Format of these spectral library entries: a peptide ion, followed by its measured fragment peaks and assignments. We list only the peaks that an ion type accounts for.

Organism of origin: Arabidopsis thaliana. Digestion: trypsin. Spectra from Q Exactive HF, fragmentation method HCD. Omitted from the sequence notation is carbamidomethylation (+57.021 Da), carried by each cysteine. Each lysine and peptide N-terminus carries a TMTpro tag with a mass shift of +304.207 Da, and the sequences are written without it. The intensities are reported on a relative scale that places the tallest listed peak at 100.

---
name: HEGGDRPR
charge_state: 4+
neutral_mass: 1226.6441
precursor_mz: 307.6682
peaks:
  102.055: 15  # Imm-E
  110.072: 100  # Imm-H
  112.087: 13  # Imm-R-NH3
  157.109: 3  # y1-H2O
  158.093: 7  # y1-NH3
  175.119: 46  # y1
  206.127: 10  # y3-NH3++
  214.640: 5  # y3++
  254.162: 3  # y2-H2O
  255.146: 3  # y2-NH3
  272.172: 9  # y2
  305.214: 27  # intact tag
  329.175: 6  # y6++
  393.696: 4  # y7++
  411.246: 17  # y3-NH3
  583.294: 4  # y5-NH3
  640.318: 3  # y6-NH3
Conf.: 99%

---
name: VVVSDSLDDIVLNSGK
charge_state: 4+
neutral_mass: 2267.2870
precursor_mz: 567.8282
peaks:
  173.128: 10  # internal SL-CO
  183.113: 5  # internal SL-H2O
  185.165: 7  # internal IV-CO
  201.123: 14  # internal SL
  203.066: 12  # internal SD
  213.159: 6  # internal IV
  228.134: 6  # internal LN
  229.118: 9  # internal LD
  231.061: 5  # internal DD
  272.087: 10  # internal SDS-H2O
  290.098: 6  # internal SDS
  298.139: 7  # internal DSL-H2O
  305.214: 21  # intact tag
  316.150: 8  # internal DSL
  344.145: 28  # internal LDD
  376.287: 15  # a1
  404.282: 72  # b1
  431.176: 10  # internal DSLD
  443.213: 8  # internal DDIV
  451.319: 54  # y1
  475.356: 5  # a2
  503.351: 100  # b2
  508.341: 40  # y2
  595.372: 30  # y3
  602.419: 46  # b3
  689.454: 10  # b4
  691.403: 5  # y4-H2O
  692.388: 14  # y4-NH3
  709.415: 26  # y4
  804.479: 20  # b5
  822.500: 12  # y5
  873.498: 12  # b6-H2O
  891.509: 13  # b6
  921.566: 4  # y6
Conf.: 99%

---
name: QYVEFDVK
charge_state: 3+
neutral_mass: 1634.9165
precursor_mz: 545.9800
peaks:
  101.072: 5  # Imm-Q
  102.056: 20  # Imm-E
  120.081: 75  # Imm-F
  136.076: 43  # Imm-Y
  305.214: 57  # intact tag
  405.279: 7  # a1
  433.273: 72  # b1
  451.320: 100  # y1
  550.389: 28  # y2
  568.348: 12  # a2
  596.337: 64  # b2
  665.416: 14  # y3
  667.412: 8  # a3
  695.405: 23  # b3
  824.447: 19  # b4
Conf.: 99%